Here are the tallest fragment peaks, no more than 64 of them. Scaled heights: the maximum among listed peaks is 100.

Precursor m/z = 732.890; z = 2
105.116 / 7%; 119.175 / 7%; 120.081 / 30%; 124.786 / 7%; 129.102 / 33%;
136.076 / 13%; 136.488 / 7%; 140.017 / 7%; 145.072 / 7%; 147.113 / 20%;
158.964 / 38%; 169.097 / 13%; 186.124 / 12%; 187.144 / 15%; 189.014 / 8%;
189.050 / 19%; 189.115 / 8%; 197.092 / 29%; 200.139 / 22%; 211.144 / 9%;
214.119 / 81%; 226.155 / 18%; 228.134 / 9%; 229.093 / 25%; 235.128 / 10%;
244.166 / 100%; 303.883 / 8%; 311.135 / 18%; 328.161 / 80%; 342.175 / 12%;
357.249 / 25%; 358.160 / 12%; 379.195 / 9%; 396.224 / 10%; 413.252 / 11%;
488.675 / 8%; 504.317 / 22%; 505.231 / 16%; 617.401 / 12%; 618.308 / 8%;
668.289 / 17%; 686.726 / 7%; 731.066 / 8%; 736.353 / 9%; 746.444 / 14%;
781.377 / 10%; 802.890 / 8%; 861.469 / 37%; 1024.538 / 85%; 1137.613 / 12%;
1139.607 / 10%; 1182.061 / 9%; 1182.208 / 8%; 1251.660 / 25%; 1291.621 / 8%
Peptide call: VNNLYDELFLPK, 99%
Modifications: none; Chemical formula: C69H105N15O20; Matched intensity: 72%; Precursor neutral mass: 1463.765 Da
Peak identities:
| m/z | ion |
|---|---|
| 147.113 | y1 |
| 244.166 | y2 |
| 357.249 | y3 |
| 504.317 | y4 |
| 617.401 | y5 |
| 746.444 | y6 |
| 861.469 | y7 |
| 1024.538 | y8 |
| 1137.613 | y9 |
| 1251.660 | y10 |
| 214.119 | b2 |
| 328.161 | b3 |
| 129.102 | y1-H2O |
| 226.155 | y2-H2O |
| 197.092 | b2-NH3 |
| 311.135 | b3-NH3 |
| 186.124 | a2 |
| 200.139 | NL-CO internal |
| 211.144 | LP internal |
| 228.134 | NL internal |
| 229.093 | NN internal |
| 342.175 | NNL internal |
| 358.160 | DEL internal |
| 505.231 | DELF internal |
| 120.081 | imm. F |
| 136.076 | imm. Y |

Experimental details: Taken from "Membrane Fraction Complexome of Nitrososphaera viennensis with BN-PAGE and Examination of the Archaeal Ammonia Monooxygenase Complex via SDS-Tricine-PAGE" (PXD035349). The sample analysed here came from Nitrososphaera viennensis EN76. Experimental condition: strain: EN76; material: membrane fraction; medium: freshwater medium with ammonium chloride and pyruvate; setting: continuous bioreactor culture; extract: n-dodecyl-beta-D-maltoside solubilised membrane proteins, gel bands. The proteins were cleaved with trypsin. Spectrometer: Q Exactive HF. The peak lists were processed by MaxQuant, which moves fragments of known charge to their 1+ m/z.